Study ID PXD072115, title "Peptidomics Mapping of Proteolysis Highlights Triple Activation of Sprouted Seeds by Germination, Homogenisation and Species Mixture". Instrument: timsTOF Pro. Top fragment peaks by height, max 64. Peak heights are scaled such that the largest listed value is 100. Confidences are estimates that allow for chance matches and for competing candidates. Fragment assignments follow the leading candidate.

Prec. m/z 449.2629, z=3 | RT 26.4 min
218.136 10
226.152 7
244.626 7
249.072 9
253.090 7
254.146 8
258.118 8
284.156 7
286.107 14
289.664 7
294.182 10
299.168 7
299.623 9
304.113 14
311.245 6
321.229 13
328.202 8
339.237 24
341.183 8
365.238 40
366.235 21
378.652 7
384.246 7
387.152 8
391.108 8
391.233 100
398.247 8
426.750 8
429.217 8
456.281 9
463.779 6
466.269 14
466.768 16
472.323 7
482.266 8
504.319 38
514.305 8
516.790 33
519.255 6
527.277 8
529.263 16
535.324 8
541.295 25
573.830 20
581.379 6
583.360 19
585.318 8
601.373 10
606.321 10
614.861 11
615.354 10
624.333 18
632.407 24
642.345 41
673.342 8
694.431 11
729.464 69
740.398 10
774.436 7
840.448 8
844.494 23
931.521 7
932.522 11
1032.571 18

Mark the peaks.
| m/z | ion |
|---|---|
| 294.182 | y2 +FK |
| 391.233 | y3 +P |
| 504.319 | y4 +L |
| 632.407 | y5 +K |
| 729.464 | y6 +P |
| 365.238 | y6++ |
| 844.494 | y7 +D |
| 931.521 | y8 +S |
| 466.269 | y8++ |
| 1032.571 | y9 +T |
| 516.790 | y9++ |
| 614.861 | y11-H2O++ |
| 615.354 | y11-NH3++ |
| 304.113 | int TSD |
| 339.237 | int PKL |
| 341.183 | int DPK |
| 583.360 | int PKLPF |
| 466.768 | y8++ 13C |

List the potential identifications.
VTLTSDPKLPFK
P(correct): 99%

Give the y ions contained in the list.
y2, y3, y4, y5, y6, y7, y8 and y9.

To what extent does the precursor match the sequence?
The deviation from the calculated m/z of 449.2624 is +1.2 ppm.

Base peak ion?
m/z 391.233 is due to y3, that is, the last 3 residues (PFK), charge 1+.